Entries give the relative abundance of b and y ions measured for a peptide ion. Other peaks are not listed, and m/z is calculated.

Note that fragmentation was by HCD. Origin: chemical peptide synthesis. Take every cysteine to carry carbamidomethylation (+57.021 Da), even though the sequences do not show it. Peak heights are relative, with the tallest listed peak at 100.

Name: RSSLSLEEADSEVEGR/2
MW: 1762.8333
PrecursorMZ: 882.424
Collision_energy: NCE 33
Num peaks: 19
175.119 74 y1
232.140 49 y2
451.733 7 b8++
460.251 21 y4
644.373 8 b6
676.326 100 y6
773.415 17 b7
791.353 6 y7
862.390 11 y8
902.458 16 b8
991.433 15 y9
1088.522 78 b10
1175.554 8 b11
1233.559 8 y11
1304.596 33 b12
1320.591 8 y12
1403.665 9 b13
1532.708 33 b14
1607.740 14 y15

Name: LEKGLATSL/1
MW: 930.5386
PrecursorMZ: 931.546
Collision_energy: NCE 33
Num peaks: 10
243.134 31 b2
320.182 24 y3
371.229 20 b3
428.250 99 b4
541.334 86 b5
612.372 88 b6
689.419 100 y7
713.419 44 b7
800.451 26 b8
818.462 18 y8

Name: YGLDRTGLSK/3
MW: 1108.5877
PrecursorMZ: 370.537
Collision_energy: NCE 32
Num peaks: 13
147.113 100 y1
221.092 13 b2
234.145 87 y2
331.203 17 y6++
347.229 4 y3
388.717 16 y7++
404.250 8 y4
445.259 25 y8++
473.769 88 y9++
505.298 7 y5
661.399 6 y6
776.426 24 y7
876.457 1 b8

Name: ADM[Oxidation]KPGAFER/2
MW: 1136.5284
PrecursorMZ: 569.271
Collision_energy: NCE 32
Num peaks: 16
175.119 8 y1
187.071 2 b2
304.162 1 y2
334.107 10 b3
338.674 3 y6++
402.722 4 y7++
451.230 1 y3
462.202 1 b4
476.239 14 y8++
522.267 1 y4
533.753 4 y9++
579.289 5 y5
676.341 100 y6
804.436 8 y7
951.472 1 y8
963.424 1 b9

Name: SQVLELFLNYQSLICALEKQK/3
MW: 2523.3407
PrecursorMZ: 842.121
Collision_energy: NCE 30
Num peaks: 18
147.113 11 y1
216.098 31 b2
275.171 9 y2
315.166 30 b3
403.266 21 y3
428.250 48 b4
532.309 15 y4
557.293 10 b5
645.393 13 y5
670.377 15 b6
716.430 16 y6
797.917 36 y13++
817.445 6 b7
876.461 30 y7
927.993 56 y15++
989.545 11 y8
1049.056 100 y17++
1594.826 13 y13